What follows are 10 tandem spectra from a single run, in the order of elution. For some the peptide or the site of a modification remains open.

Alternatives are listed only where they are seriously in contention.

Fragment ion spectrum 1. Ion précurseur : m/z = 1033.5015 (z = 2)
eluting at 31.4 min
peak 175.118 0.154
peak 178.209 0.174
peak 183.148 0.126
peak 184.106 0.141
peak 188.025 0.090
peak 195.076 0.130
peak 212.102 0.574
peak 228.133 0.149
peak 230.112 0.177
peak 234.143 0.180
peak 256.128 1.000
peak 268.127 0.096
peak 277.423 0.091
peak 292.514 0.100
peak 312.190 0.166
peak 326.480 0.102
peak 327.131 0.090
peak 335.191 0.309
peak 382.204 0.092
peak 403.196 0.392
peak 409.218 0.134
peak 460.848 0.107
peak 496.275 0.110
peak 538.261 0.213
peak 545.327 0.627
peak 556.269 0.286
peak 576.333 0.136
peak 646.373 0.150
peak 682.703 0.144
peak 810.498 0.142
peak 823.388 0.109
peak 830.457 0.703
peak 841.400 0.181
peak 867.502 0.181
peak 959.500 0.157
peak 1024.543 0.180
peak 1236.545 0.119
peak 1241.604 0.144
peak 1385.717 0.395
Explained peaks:
b2+ 256.128
y8+ 830.457
y5+ 545.327
internal PN 212.102
y13+ 1385.717
b3+ 403.196
y3+ 335.191
internal PNSKE 556.269
y2+ 234.143
internal TPI 312.190
y9+ 959.500
y6+ 646.373
a2+ 228.133
internal PN-CO 184.106
b10+ 1236.545
internal PSTPI 496.275
internal DPN 327.131
Likeliest peptide: [Delta:H(2)C(2)]-TQFYDPNSKEPSTPITSK
Conf.: 0.85
Mods: an acetaldehyde adduct on the N-terminus
Share of listed intensity explained: 65%
Protein match: Candidate deacetylase Carbohydrate esterase family 14 (Fjoh_4717, A5FAR1)
Location: 181-198

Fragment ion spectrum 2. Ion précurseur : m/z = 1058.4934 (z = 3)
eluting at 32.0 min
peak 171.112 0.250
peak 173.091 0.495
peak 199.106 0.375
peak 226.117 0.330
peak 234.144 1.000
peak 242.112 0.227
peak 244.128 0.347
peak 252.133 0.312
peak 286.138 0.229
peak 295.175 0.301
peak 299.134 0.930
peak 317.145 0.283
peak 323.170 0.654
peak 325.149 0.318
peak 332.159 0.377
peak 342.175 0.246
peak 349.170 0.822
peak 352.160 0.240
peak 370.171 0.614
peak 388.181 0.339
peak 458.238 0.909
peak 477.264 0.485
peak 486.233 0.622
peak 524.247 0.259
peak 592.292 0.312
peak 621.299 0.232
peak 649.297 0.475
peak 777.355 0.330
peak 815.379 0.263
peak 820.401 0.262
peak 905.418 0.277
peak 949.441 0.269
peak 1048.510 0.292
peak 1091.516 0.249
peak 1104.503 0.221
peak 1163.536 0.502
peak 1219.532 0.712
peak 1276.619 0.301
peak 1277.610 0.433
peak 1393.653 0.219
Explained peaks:
y2+ 234.144
b4-H2O+ 299.134
y3+ 349.170
internal APGP 323.170
internal PGPAY 486.233
b5-H2O+ 370.171
y10+ 1163.536
b2+ 173.091
y4+ 477.264
internal PGPAYY 649.297
internal PAY 332.159
internal DK 244.128
b5+ 388.181
internal GAP 226.117
internal PGP 252.133
y5+ 592.292
y11+ 1276.619
y9+ 1048.510
b4+ 317.145
y8+ 949.441
y7+ 820.401
b7-H2O+ 524.247
b8-H2O+ 621.299
b3-H2O+ 242.112
b21-NH3++ 1104.503
y24++ 1393.653
Likeliest peptide: TASGAPGPAYYQQQADYKIDVELDDKN[Deamidated]SK
Conf.: 0.90
Mods: deamidation on N27
Share of listed intensity explained: 69%
Protein match: Aminopeptidase N-like protein (Fjoh_1773, A5FJ10)
Location: 49-77

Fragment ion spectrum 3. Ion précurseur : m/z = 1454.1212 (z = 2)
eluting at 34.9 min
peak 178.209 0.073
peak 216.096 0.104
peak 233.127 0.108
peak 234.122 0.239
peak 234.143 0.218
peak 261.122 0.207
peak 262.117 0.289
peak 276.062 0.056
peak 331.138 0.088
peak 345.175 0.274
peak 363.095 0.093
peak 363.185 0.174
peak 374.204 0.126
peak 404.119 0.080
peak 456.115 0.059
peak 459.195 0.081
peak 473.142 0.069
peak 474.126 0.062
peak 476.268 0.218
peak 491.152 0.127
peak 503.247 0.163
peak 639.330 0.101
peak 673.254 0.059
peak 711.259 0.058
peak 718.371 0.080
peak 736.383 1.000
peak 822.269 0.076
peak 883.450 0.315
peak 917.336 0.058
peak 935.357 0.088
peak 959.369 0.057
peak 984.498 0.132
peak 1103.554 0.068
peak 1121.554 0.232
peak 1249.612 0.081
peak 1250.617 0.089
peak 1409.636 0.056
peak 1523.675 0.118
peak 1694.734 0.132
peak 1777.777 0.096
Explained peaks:
y6+ 736.383
y7+ 883.450
b2+ 262.117
y3-H2O+ 345.175
a2+ 234.122
y9+ 1121.554
y4+ 476.268
y2+ 234.143
internal PY 261.122
y3+ 363.185
internal PYIE 503.247
y15+ 1694.734
y8+ 984.498
internal SQC[Carbamidomethyl]D 491.152
internal PYI 374.204
y13+ 1523.675
internal PY-CO 233.127
internal SQ 216.096
y5+ 639.330
y16-CH4SO+ 1777.777
internal C[Carbamidomethyl]DS 363.095
y11+ 13C 1250.617
b8-NH3+ 935.357
b3-H2O+ 331.138
b4-H2O+ 459.195
y11+ 1249.612
y6-H2O+ 718.371
internal QC[Carbamidomethyl]D 404.119
b7-NH3+ 822.269
y9-H2O+ 1103.554
y12+ 1409.636
internal C[Carbamidomethyl]D 276.062
Likeliest peptide: NFSQC[Carbamidomethyl]DSLLM[Oxidation]GNNC[Carbamidomethyl]GAHTFPYIESK at M+1
Conf.: 0.99
Mods: carbamidomethylation on C5, oxidation on M10 and carbamidomethylation on C14
Share of listed intensity explained: 91%
Protein match: FeS assembly protein SufB (Fjoh_1184, A5FKQ8)
Location: 388-412

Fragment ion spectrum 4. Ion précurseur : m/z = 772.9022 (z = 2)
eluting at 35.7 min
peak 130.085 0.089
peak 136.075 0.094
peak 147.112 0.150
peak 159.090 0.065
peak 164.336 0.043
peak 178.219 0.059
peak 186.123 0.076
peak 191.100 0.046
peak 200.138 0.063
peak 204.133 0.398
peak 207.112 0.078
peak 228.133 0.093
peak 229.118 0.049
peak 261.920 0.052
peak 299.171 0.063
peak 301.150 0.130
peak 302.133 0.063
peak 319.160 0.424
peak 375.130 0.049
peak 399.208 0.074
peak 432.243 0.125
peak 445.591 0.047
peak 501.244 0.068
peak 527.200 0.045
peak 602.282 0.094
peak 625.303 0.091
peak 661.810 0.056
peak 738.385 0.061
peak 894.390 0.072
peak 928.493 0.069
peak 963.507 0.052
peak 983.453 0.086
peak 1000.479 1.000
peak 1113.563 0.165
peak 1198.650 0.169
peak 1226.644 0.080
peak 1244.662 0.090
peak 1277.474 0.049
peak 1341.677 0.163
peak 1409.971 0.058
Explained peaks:
b8+ 1000.479
y3+ 319.160
y2+ 204.133
a10+ 1198.650
b9+ 1113.563
b11+ 1341.677
y1+ 147.112
y3-H2O+ 301.150
y4+ 432.243
internal PELFD 602.282
b5+ 625.303
y1-NH3+ 130.085
b8-NH3+ 983.453
b10+ 1226.644
y2-H2O+ 186.123
b3+ 399.208
y3-NH3+ 302.133
b6+ 738.385
internal DI 229.118
Likeliest peptide: NQRPELFDILN[Deamidated]GK
Conf.: 0.99
Mods: deamidation on N11
Share of listed intensity explained: 73%
Protein match: Sulfate adenylyltransferase subunit 2 (Fjoh_1502, A5FJT4)
Location: 160-172

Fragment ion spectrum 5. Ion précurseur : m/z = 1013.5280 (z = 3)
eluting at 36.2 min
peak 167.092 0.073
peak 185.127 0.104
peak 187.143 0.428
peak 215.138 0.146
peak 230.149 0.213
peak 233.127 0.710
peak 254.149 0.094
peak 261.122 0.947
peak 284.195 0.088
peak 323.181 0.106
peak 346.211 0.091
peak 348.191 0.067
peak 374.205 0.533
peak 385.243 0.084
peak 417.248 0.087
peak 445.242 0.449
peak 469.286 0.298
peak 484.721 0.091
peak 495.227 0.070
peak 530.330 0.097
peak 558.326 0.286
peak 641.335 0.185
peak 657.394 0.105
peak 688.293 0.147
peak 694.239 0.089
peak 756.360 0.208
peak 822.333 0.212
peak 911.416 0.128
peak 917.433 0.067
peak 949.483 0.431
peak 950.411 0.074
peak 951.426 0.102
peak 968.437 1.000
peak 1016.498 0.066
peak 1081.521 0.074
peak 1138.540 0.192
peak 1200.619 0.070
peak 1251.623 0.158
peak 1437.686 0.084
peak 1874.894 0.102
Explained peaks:
y8+ 968.437
internal LPY 374.205
internal PYIA 445.242
a2+ 187.143
y3+ 469.286
internal PYIAL 558.326
y6+ 756.360
y10+ 1138.540
y5+ 641.335
y11+ 1251.623
b2+ 215.138
internal PYIALV 657.394
internal PGV 254.149
y8++ 484.721
a3+ 284.195
internal ALVT 385.243
y13+ 1437.686
y9+ 1081.521
internal GDHK[Carbamidomethyl] 495.227
internal YIA 348.191
Likeliest peptide: TLPYIALVTKPGVTM[Oxidation]ADLGIPDDGDHK[Carbamidomethyl]K
Conf.: 0.15
Also possible: TLPYIALVTKPGVTM[Oxidation]ADLGIPDDGDH[Carbamidomethyl]KK, 0.15; TLPYIALVTKP[Oxidation]GVTMADLGIPDDGDHK[Carbamidomethyl]K, 0.05
The peaks do not settle the modification site.

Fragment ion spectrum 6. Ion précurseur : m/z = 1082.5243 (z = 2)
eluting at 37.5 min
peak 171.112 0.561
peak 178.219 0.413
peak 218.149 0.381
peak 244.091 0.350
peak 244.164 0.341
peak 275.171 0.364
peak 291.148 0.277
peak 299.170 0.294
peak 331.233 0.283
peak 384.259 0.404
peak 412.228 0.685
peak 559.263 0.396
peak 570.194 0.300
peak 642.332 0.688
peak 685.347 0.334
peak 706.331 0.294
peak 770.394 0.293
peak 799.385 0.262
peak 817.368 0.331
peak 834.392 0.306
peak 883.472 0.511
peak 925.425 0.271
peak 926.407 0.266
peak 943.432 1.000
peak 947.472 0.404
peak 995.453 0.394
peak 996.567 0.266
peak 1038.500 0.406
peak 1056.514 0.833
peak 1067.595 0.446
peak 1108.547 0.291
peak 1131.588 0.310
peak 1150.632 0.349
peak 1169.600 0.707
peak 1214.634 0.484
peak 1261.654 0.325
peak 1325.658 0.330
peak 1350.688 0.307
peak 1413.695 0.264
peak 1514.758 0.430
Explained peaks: no ion series assigned
Likeliest peptide: no peptide assigned

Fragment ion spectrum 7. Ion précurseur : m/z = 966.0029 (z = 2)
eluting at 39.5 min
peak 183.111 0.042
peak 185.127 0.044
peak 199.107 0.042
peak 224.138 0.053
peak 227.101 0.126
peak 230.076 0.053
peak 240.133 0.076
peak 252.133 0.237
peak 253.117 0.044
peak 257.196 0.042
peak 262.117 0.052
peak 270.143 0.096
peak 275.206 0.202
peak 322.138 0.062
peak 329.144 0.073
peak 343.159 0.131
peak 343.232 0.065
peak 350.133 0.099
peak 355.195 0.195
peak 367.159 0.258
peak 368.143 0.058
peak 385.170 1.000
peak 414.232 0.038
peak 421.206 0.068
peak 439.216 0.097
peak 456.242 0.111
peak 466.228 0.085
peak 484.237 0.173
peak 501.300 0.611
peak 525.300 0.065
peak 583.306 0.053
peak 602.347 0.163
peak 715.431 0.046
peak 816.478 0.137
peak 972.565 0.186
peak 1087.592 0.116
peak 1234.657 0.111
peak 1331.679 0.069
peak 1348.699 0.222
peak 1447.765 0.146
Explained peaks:
b3+ 385.170
y4+ 501.300
b3-H2O+ 367.159
b2-H2O+ 252.133
y12+ 1348.699
y2+ 275.206
internal PEK 355.195
y9+ 972.565
b4+ 484.237
y5+ 602.347
y13+ 1447.765
y7+ 816.478
internal PE 227.101
y10+ 1087.592
a4+ 456.242
y11+ 1234.657
b2+ 270.143
b4-H2O+ 466.228
internal NDV 329.144
y12-NH3+ 1331.679
b3-NH3+ 368.143
b5+ 583.306
internal ND 230.076
internal NF 262.117
y6+ 715.431
b2-NH3+ 253.117
y2-H2O+ 257.196
internal TP 199.107
Likeliest peptide: [Acetyl]-LNDVVNFDGVTLTPEKK
Conf.: 0.75

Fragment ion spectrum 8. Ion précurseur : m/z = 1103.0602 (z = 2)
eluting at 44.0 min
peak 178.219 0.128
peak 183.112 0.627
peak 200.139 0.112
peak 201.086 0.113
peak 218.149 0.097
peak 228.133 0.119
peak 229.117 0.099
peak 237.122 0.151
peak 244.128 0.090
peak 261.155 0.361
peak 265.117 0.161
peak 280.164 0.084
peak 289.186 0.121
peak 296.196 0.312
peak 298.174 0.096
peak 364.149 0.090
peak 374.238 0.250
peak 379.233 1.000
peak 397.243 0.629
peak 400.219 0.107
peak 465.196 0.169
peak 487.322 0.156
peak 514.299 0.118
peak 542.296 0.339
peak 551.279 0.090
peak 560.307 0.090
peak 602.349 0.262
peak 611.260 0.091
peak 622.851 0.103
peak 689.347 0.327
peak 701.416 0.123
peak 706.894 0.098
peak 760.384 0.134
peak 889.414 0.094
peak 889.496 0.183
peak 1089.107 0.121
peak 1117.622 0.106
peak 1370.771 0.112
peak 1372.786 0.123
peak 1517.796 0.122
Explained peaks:
b4-H2O+ 379.233
b4+ 397.243
b2+ 183.112
y2+ 261.155
b5-H2O+ 542.296
b6+ 689.347
b3+ 296.196
y5+ 602.349
y3+ 374.238
y8+ 889.496
internal TYEA 465.196
internal TY 265.117
y4+ 487.322
internal TY-CO 237.122
b7+ 760.384
y6+ 701.416
internal NI 228.133
internal EA 201.086
internal NI-CO 200.139
internal DI 229.117
b5+ 560.307
y2-NH3+ 244.128
internal YEA 364.149
Likeliest peptide: [Delta:H(2)C(2)]-VGITYEAEAENITSVDIINK
Conf.: 0.90
Mods: an acetaldehyde adduct on the N-terminus
Share of listed intensity explained: 77%
Protein match: ATPase associated with various cellular activities, AAA_3 (Fjoh_0715, A5FM23)
Location: 307-326

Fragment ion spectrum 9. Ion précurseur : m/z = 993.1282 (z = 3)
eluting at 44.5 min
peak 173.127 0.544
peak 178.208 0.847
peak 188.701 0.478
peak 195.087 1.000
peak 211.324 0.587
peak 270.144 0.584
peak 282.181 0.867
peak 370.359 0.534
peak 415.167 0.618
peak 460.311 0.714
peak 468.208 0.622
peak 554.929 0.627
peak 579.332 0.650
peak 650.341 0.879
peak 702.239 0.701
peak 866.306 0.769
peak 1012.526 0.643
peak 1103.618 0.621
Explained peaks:
b2+ 195.087
y4+ 460.311
b7+ 702.239
y8+ 1012.526
b4+ 415.167
Likeliest peptide: GHYGN[Deamidated]GDYELSISDTQNLEYIM[Oxidation]SLIK
Conf.: 0.30
Also possible: GHYGNGDYELSISDTQNLEYIM[Oxidation]SLIK at M+1, 0.10
The extra dalton could be deamidation or an isotope peak.

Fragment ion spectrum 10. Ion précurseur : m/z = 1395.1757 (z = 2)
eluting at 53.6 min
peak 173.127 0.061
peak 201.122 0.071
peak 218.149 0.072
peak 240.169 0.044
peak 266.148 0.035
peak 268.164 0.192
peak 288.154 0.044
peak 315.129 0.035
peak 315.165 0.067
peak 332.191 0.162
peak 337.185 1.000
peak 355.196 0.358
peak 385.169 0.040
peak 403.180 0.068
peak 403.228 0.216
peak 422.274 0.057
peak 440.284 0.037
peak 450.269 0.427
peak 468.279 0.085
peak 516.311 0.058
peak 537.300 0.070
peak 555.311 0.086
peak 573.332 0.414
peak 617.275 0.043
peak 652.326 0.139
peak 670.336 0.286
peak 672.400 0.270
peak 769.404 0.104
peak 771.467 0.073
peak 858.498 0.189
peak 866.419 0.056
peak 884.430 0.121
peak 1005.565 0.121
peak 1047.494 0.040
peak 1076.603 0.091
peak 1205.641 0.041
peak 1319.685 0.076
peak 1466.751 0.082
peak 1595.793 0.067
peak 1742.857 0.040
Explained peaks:
b4-H2O+ 337.185
b5-H2O+ 450.269
y6+ 573.332
b4+ 355.196
b7+ 670.336
y7+ 672.400
y4+ 403.228
b3+ 268.164
y9+ 858.498
y3+ 332.191
b7-H2O+ 652.326
b9+ 884.430
y10+ 1005.565
b8+ 769.404
y11+ 1076.603
b6+ 555.311
b5+ 468.279
y14+ 1466.751
y13+ 1319.685
y8+ 771.467
y2+ 218.149
y2-NH3+ 201.122
b6-H2O+ 537.300
internal SISD 403.180
y15+ 1595.793
y3-NH3+ 315.165
y5+ 516.311
b9-H2O+ 866.419
a3+ 240.169
internal SIS 288.154
y12+ 1205.641
y16+ 1742.857
b10+ 1047.494
a5+ 440.284
internal NEA 315.129
Likeliest peptide: [Delta:H(2)C(2)]-AGISISDVDYFEFNEAFSVVGLANAK
Conf.: 0.90
Mods: an acetaldehyde adduct on the N-terminus
Share of listed intensity explained: 96%
Protein match: acetyl-CoA C-acetyltransferase (Fjoh_4612, A5FB08)
Location: 303-328

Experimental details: The sample derives from Flavobacterium johnsoniae UW101. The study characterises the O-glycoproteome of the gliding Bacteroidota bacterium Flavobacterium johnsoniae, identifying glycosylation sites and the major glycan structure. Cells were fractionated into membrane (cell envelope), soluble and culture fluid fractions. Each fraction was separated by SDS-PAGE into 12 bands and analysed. Sample conditions: strain: UW101; material: soluble fraction; extract: SDS-PAGE gel bands, trypsin digest. The peptides result from digestion with trypsin. Mass spectrometer used: Orbitrap Fusion Lumos.